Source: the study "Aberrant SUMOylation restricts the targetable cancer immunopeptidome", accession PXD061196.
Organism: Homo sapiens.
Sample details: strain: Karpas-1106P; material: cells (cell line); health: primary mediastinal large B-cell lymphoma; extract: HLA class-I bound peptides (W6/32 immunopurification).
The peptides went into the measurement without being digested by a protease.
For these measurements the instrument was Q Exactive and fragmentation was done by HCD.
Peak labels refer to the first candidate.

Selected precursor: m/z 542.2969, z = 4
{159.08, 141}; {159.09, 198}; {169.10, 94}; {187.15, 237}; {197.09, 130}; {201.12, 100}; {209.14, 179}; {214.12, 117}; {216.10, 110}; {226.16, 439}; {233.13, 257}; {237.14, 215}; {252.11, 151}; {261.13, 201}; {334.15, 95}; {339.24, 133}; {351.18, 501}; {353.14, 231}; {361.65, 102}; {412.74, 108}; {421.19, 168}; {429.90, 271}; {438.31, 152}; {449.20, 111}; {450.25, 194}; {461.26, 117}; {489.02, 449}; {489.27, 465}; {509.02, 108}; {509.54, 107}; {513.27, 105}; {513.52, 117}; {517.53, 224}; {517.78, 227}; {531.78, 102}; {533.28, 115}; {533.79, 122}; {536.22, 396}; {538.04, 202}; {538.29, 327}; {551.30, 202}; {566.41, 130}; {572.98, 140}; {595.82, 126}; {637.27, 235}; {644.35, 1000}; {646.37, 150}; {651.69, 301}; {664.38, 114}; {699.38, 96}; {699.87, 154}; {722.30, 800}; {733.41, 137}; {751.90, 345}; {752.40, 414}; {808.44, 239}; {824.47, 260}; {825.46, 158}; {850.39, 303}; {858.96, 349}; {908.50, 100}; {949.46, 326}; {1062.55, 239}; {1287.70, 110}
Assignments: [(159.09, "imm W"), (197.09, "b2-17"), (201.12, "int VT"), (209.14, "int HV-28"), (214.12, "b2"), (216.10, "int SQ"), (226.16, "int PK"), (237.14, "int HV"), (252.11, "int NH"), (334.15, "b3-17"), (339.24, "int PKI"), (351.18, "b3"), (353.14, "y5-17(2+)"), (361.65, "y5(2+)"), (421.19, "y3"), (429.90, "y10(3+)"), (438.31, "int PKIV"), (450.25, "b4"), (489.02, "y16(4+)"), (489.27, "y16(4+) 13C"), (517.53, "y17(4+)"), (517.78, "y17(4+) 13C"), (531.78, "y8(2+)"), (533.28, "b5-18"), (536.22, "y4"), (538.04, "precursor-17(4+)"), (538.29, "precursor-17(4+) 13C"), (551.30, "b5"), (566.41, "int PKIVK"), (572.98, "y14(3+)"), (595.82, "y9(2+)"), (644.35, "y10(2+)"), (646.37, "b6-18"), (651.69, "y16(3+)"), (664.38, "b6"), (699.38, "y11-18(2+)"), (699.87, "y11-17(2+)"), (722.30, "y5"), (733.41, "b7-18"), (751.90, "y12(2+)"), (752.40, "y12(2+) 13C"), (808.44, "y13(2+)"), (850.39, "y6"), (858.96, "y14(2+)"), (908.50, "y15(2+)"), (949.46, "y7"), (1062.55, "y8"), (1287.70, "y10")]
ID: VNHVTLSQPKIVKWDRDM 0.99
Modified residues: none
Chemical formula: C96H156N28O27S
Calculated mass: 2165.1415 Da
Precursor error: +7.8 ppm
Intensity explained: 83%
Cleavages seen: 14 of 17
Measured neutral mass: 2165.158 Da